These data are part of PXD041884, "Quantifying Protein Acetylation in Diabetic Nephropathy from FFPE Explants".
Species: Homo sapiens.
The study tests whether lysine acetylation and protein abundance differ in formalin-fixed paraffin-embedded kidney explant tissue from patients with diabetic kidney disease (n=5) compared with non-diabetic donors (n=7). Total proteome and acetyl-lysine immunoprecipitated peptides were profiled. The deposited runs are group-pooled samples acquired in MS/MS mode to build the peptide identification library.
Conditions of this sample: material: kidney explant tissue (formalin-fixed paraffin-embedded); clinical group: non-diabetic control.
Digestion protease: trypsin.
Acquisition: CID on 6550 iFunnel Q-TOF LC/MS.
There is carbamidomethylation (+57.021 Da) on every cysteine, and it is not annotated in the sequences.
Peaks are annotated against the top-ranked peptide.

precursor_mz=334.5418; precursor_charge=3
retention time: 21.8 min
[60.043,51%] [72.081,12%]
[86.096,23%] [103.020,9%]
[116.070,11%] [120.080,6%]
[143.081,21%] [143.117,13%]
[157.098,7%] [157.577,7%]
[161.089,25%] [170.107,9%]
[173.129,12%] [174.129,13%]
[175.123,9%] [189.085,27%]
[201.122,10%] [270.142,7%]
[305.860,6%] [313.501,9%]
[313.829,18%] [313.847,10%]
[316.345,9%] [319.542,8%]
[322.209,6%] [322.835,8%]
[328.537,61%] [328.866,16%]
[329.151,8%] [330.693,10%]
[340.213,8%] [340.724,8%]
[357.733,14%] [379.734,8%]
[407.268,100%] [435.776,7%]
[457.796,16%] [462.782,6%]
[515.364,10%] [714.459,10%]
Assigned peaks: 515.364: y4, 714.459: y6, 357.733: y6 2+, 407.268: y7 2+, 457.796: y8 2+, 189.085: b2, 270.142: b3-H2O, 60.043: a1, 161.089: a2, 328.537: parent-H2O 3+, 328.866: parent-NH3 3+, 173.129: TV-CO internal, 201.122: TV internal, 72.081: imm(V), 86.096: imm(L/I)
Candidate peptides:
  STVAQLVKR | 98%
Mods: none
Formula: C43H80N14O13
Calculated monoisotopic mass: 1000.6029 Da
Mass error: +0.6 ppm
Matched intensity: 63%
Backbone bonds with an ion: 4 of 8
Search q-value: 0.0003
Taxon: Homo sapiens
Measured neutral mass: 1000.604 Da